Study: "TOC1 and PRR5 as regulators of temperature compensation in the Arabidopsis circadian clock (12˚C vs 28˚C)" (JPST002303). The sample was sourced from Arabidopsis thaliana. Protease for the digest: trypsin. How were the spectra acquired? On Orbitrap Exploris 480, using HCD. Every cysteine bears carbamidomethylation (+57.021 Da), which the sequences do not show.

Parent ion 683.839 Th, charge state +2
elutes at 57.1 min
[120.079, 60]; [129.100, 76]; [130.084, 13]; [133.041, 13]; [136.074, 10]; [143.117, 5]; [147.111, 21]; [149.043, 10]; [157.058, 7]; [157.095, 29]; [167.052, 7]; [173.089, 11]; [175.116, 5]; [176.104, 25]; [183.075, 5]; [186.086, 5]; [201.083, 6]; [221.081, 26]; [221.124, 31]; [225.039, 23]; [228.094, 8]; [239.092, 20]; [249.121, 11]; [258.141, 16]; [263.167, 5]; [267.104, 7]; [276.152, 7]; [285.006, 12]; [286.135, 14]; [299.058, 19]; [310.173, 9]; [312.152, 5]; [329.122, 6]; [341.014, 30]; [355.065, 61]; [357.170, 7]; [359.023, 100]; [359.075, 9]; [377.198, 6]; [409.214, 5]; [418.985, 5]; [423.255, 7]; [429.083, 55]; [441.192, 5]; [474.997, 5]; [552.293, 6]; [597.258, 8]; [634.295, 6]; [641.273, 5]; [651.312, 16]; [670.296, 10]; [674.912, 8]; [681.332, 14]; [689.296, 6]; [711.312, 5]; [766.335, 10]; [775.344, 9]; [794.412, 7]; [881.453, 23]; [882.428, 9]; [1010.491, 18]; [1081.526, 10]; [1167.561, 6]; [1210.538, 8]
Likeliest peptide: GVEAESIEELYK
Est. probability: 99%
Also possible: -
Modified residues: none
Calculated mass: 1365.6664 Da
Explained intensity: 28%
Order not shown by the fragments: G1-V2
Annotated peaks: y1 147.111 | y2 310.173 | y3 423.255 | y4 552.293 | y5 681.332 | y6 794.412 | y7 881.453 | y8 1010.491 | y9 1081.526 | b2 157.095 | b3 286.135 | b4 357.170 | y1-NH3 130.084 | a2 129.100 | a3 258.141 | Y immonium 136.074